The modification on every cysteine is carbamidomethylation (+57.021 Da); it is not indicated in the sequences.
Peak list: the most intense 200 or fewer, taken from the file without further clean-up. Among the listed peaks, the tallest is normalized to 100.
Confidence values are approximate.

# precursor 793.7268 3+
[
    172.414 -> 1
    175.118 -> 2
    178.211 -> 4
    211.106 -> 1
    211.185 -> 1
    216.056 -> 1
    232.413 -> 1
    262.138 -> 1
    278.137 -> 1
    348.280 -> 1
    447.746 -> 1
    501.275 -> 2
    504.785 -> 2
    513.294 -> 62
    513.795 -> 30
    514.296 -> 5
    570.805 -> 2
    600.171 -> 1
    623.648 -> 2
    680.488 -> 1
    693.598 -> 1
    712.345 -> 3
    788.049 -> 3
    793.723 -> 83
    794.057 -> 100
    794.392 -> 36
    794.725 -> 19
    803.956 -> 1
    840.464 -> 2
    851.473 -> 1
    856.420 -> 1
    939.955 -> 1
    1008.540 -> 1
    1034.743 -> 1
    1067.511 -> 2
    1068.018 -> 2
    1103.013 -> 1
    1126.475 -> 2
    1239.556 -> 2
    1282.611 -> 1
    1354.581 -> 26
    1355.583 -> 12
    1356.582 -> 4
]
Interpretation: (ac)-SVPGEREQGAGEDPATVRPTQR
Confidence: 60%
Marked peaks: y1 (175.118), b2-H2O (211.106), y4 (501.275), y9-NH3^2 (504.785), y9^2 (513.294), y9^2 13C (513.795), y9^2 13C2 (514.296), y10^2 (570.805), parent-NH3^3 (788.049), parent^3 (793.723), parent^3 13C (794.057), parent^3 13C2 (794.392), parent^3 13C3 (794.725), y7-NH3 (840.464), y16^2 (856.420), b18^2 (939.955), y20-NH3^2 (1067.511), y20-NH3^2 13C (1068.018), b21^2 (1103.013), b12 (1239.556), b13 (1354.581), b13 13C (1355.583), b13 13C2 (1356.582)

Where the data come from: Origin (species): Mycolicibacterium smegmatis. Conditions of this sample: material: cells; genotype: CarD-FLAG; treatment: anhydrotetracycline induction; dose: 1 ng/mL anhydrotetracycline; time: stationary phase (24 h); medium: Middlebrook 7H9 with 0.2% glycerol and 0.05% Tween 80; extract: anti-FLAG immunoprecipitation eluate. The proteins had been digested by trypsin. MS2 spectra: HCD, acquired on Orbitrap Fusion Lumos.